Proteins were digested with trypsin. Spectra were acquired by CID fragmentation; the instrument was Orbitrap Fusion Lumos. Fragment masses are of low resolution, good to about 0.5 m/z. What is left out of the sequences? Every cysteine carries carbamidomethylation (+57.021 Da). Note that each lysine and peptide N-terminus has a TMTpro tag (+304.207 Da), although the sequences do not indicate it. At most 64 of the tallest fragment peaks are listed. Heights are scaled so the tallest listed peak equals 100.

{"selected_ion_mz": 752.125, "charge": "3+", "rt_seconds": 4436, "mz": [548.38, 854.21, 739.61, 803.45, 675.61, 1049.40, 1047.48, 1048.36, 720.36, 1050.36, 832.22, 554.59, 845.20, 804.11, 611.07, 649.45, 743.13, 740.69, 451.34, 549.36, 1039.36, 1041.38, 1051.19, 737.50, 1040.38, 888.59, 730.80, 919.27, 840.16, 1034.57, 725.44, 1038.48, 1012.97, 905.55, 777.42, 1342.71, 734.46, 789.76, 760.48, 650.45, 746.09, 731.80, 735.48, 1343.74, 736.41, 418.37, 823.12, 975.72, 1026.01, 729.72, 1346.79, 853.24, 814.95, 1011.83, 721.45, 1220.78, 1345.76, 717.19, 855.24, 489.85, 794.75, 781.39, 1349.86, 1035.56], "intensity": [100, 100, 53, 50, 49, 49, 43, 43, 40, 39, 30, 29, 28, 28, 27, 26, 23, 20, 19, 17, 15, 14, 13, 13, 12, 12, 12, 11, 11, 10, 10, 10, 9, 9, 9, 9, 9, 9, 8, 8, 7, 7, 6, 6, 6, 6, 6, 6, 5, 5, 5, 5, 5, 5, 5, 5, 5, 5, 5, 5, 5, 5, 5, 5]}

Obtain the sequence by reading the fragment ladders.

The precursor is at m/z 752.125, its charge is 3+, and its neutral mass is 2253.353 Da.

y fragments, read from the C-terminus, starting with one water and one proton (19.018):
y1 451.34: +432.32 = K(+304.21)
y2 548.38: +97.04 = P
y3 649.45: +101.07 = T
y4 777.42: +127.97 = Q
y5 905.55: +128.13 = Q
y6 1034.57: +129.02 = E
The whole peptide (MH+) lies 1219.79 above the last y ion, matching an unresolved gap

b fragments, read from the N-terminus, starting with one proton (1.007):
b1 418.37: +417.36 = L/I with the terminal +304.21
b? 1220.78: +802.41 = an unresolved gap
b? 1349.86: +129.08 = E

From these steps alone: L[gap 802.41]EQQTPK. Any L could be I.

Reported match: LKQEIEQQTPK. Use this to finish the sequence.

The gap of 802.41 is K(+304.21)QEI, calculated 802.487.
The whole peptide comes to 2253.351 Da, against 2253.353 measured.

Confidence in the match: high, 99%
Fragment annotation:
418.37 → b1+
451.34 → y1+
489.85 → b3++
548.38 → y2+
549.36 → y2+ iso1
554.59 → b4++
611.07 → b5++
649.45 → y3+
650.45 → y3+ iso1
675.61 → b6++
730.80 → b7-H2O++ or b7-NH3++
739.61 → b7++
760.48 → y4-NH3+
777.42 → y4+
803.45 → b8++
845.20 → b9-H2O++
854.21 → b9++
905.55 → y5+
919.27 → y10++
1034.57 → y6+
1035.56 → y6+ iso1
1220.78 → b5+
1349.86 → b6+